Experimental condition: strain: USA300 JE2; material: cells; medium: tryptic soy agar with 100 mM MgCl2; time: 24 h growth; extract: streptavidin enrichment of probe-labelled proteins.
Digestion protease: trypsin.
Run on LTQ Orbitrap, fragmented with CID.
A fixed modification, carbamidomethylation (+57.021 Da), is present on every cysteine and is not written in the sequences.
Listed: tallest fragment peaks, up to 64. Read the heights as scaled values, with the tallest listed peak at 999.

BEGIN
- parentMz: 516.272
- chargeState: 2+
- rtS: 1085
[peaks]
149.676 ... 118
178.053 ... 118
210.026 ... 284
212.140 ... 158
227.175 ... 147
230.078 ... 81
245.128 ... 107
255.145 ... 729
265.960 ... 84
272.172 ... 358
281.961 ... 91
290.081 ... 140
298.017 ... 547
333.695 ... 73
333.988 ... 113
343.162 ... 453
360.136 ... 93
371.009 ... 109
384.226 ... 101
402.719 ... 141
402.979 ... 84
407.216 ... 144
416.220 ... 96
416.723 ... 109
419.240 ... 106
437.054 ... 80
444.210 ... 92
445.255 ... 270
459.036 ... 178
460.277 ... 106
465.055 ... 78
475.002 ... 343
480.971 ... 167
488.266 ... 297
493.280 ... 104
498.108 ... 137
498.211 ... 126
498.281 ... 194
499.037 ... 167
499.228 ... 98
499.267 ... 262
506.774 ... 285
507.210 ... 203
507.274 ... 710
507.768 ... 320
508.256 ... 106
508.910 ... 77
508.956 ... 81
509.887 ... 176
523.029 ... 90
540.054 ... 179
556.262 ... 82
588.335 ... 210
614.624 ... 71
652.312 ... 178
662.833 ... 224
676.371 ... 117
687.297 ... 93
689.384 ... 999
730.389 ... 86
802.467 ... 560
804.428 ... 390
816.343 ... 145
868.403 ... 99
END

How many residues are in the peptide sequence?
It has 9 residues.

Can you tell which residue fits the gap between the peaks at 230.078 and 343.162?
Spacing 113.084 -> leucine or isoleucine (L/I), residue mass 113.084.

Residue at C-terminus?
Lysine [K].

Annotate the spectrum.
460.277 = y4, 588.335 = y5 +Q, 689.384 = y6 +T, 802.467 = y7 +I, 230.078 = b2 +ND, 343.162 = b3 +I, 444.210 = b4 +T, 868.403 = b8-NH3

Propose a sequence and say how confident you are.
* NDITQEAIK: firm

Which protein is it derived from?
TPR-repeat-containing protein, putative component of Menaquinone-cytochrome C reductase (NCTC8317_01366, A0AB74Q0Z9), residues 213 to 221; number of other genes with the same peptide: 20.

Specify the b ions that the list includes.
b2, b3 and b4.

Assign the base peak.
What appears at m/z 689.384 is y6, namely the last 6 residues (TQEAIK), charge 1+.